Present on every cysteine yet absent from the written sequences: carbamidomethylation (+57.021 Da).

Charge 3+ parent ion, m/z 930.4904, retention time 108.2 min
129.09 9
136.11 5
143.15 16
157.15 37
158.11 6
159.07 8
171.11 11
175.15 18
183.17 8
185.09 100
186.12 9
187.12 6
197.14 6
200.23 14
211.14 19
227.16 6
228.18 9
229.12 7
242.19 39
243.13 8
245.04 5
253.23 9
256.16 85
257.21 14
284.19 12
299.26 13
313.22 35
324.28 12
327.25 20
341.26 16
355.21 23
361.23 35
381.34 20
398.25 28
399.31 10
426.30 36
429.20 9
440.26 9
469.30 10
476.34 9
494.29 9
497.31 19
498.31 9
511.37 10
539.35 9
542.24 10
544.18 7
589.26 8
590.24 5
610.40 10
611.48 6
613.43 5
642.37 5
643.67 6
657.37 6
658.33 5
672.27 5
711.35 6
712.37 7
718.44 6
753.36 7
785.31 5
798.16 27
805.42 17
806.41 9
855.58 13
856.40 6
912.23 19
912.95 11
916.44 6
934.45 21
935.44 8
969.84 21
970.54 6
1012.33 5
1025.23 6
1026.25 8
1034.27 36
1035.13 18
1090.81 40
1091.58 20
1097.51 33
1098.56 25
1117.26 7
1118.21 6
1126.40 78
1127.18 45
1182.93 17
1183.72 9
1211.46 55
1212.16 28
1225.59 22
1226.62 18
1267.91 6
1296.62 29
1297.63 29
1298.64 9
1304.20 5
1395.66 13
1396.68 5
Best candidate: LAALGIALEDLDAQVAKYESEIDSVR
Estimated confidence: 99%
Also possible: -
Mods: none
Theoretical neutral mass: 2788.4495 Da
Precursor mass error: -0.0 ppm
Matched intensity: 59%
Cleavages seen: 22 of 25
Precursor neutral mass: 2788.449 Da
Order not fixed by the main ion series: L1-A2, A13-Q14, S24-V25
Fragment annotation:
  136.11 immonium Y
  157.15 a2+ or y1-H2O+
  175.15 y1+
  185.09 b2+
  228.18 a3+
  256.16 b3+
  341.26 a4+
  361.23 y3+
  398.25 a5+
  426.30 b5+
  476.34 y4+
  511.37 a6+
  539.35 b6+
  589.26 y5+
  610.40 b7+
  613.43 y10++
  718.44 y6+
  753.36 y13-H2O++
  798.16 y14++
  805.42 y7+
  806.41 y7+ M+1
  855.58 y15++
  912.23 y16++
  916.44 y8-H2O+
  934.45 y8+
  935.44 y8+ M+1
  969.84 y17++
  1034.27 y18++
  1090.81 y19++
  1097.51 y9+
  1098.56 y9+ M+1
  1126.40 y20++
  1182.93 y21++
  1211.46 y22++
  1225.59 y10+
  1226.62 y10+ M+1
  1267.91 y23++
  1296.62 y11+
  1297.63 y11+ M+1
  1395.66 y12+
  1396.68 y12+ M+1

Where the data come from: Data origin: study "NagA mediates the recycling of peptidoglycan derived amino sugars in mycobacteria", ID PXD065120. The sample material stems from Mycolicibacterium smegmatis. Digestion protease: trypsin. The peptides were measured on Orbitrap Fusion. Low-resolution MS/MS; allow 0.5 m/z on fragment masses.